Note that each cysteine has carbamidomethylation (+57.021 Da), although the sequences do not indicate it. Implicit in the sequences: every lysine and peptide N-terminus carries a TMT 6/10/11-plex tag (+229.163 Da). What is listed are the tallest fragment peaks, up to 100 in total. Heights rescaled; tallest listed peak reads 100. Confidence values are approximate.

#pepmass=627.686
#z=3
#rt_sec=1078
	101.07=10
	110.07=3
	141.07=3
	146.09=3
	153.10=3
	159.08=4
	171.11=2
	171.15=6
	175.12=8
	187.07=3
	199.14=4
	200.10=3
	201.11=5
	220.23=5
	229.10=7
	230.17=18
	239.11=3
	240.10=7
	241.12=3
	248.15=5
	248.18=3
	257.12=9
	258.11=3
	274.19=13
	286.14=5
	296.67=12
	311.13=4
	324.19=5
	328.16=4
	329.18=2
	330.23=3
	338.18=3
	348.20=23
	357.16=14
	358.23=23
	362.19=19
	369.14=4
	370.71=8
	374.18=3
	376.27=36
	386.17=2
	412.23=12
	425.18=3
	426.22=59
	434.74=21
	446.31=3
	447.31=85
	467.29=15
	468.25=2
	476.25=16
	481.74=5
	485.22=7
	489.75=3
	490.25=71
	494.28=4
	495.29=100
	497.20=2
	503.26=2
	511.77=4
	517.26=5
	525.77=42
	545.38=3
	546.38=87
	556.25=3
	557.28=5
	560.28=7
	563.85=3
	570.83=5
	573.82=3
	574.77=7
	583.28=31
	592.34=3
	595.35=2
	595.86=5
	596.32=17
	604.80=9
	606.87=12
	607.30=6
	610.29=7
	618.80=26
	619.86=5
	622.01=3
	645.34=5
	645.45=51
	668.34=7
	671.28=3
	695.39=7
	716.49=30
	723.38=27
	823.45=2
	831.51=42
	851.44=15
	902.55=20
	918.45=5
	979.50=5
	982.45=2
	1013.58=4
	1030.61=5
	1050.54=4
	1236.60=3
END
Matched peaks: 376.27: y1 +K, 447.31: y2 +A, 546.38: y3 +V, 645.45: y4 +V, 716.49: y5 +A, 831.51: y6 +N[Deamidated], 902.55: y7 +A, 1030.61: y8 +Q, 358.23: b1 +Q, 495.29: b2 +H, 248.15: b2^2, 592.34: b3 +P, 296.67: b3^2, 723.38: b4 +M, 362.19: b4^2, 851.44: b5 +Q, 426.22: b5^2, 979.50: b6 +Q, 490.25: b6^2, 1050.54: b7 +A, 525.77: b7^2, 583.28: b8^2 +N[Deamidated], 1236.60: b9 +A, 618.80: b9^2, 668.34: b10^2 +V, 1013.58: y8-NH3, 481.74: b6-NH3^2, 517.26: b7-NH3^2, 574.77: b8-NH3^2, 610.29: b9-NH3^2, 330.23: a1, 467.29: a2, 695.39: a4, 823.45: a5, 622.01: precursor-NH3^3, 159.08: internal AN[Deamidated]-CO, 171.11: internal AV, 171.15: internal VV-CO, 187.07: internal AN[Deamidated], 199.14: internal VV, 200.10: internal QA, 201.11: internal PM-CO, 229.10: internal PM, 257.12: internal QQ, 258.11: internal AN[Deamidated]A, 286.14: internal N[Deamidated]AV, 328.16: internal QQA, 357.16: internal PMQ, 386.17: internal QAN[Deamidated]A, 485.22: internal PMQQ, 556.25: internal PMQQA, 671.28: internal PMQQAN[Deamidated], 101.07: imm(Q), 110.07: imm(H), 230.17: intact tag
Top hit: QHPMQQAN[Deamidated]AVVAK
Estimated probability: 0.99
Modifications: deamidation on N8
Chemical formula: C76[13C]8H139N21[15N]2O23S
Monoisotopic mass: 1880.0344 Da
Intensity explained: 79%
Bond coverage: 12 of 12
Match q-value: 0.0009
Observed mass: 1880.036 Da

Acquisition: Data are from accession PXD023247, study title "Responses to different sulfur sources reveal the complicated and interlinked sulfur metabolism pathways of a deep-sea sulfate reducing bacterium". The biological material was derived from Oceanidesulfovibrio marinus. Peptides were generated by digestion with trypsin. Acquisition details: instrument Q Exactive Plus, fragmentation HCD.